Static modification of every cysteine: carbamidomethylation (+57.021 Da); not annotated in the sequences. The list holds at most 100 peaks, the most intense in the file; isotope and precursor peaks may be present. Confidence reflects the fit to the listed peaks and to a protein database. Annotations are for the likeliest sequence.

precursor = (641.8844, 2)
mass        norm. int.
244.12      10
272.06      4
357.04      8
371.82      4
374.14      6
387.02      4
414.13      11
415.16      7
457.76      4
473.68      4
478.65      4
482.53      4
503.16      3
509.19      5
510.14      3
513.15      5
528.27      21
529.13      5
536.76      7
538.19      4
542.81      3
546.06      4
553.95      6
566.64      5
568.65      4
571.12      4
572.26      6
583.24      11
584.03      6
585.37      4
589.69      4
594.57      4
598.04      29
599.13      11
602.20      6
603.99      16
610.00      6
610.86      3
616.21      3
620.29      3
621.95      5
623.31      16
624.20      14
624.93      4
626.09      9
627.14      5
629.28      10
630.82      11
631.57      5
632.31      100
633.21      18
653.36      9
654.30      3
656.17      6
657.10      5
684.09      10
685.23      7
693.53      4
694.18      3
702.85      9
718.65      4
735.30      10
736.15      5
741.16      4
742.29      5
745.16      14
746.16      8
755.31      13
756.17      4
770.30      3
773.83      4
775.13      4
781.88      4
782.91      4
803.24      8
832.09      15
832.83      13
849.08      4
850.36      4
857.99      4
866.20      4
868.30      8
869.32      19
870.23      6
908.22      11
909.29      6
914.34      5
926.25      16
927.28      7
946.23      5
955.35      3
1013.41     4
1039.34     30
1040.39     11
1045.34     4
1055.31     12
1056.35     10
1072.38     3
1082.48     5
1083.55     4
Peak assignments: y2 +PK (244.12) | y3 +I (357.04) | y4 +G (414.13) | y5 +V (513.15) | y6 +I (626.09) | y7 +E (755.31) | y8 +L (868.30) | y10 +DV (1082.48) | b5 (528.27) | b7 +EI (770.30) | b8 +V (869.32) | b9 +G (926.25) | b10 +I (1039.34) | y8-H2O (850.36) | b9-H2O (908.22) | a4 (387.02) | b5 13C (529.13) | y7 13C (756.17) | b8 13C (870.23) | b9-H2O 13C (909.29) | b9 13C (927.28) | b10 13C (1040.39) | y10 13C (1083.55)
Best match: LSDVLEIVGIPK, 99%
Error: -0.1 ppm
Share of listed intensity explained: 27%
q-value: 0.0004
Protein match: Sulfite oxidase (KP509_32G069200, A0A8T2QUE8)
Measured neutral mass: 1281.754 Da

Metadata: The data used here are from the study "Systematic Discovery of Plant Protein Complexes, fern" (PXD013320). The analysed material came from Ceratopteris richardii. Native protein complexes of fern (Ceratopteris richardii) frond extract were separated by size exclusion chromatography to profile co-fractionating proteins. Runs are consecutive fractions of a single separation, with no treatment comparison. Sample details: run type: fraction series; material: frond extract; extract: native extract, size exclusion chromatography. enzyme=trypsin. MS/MS acquired on Orbitrap Fusion. Fragment m/z values are accurate only to about 0.5.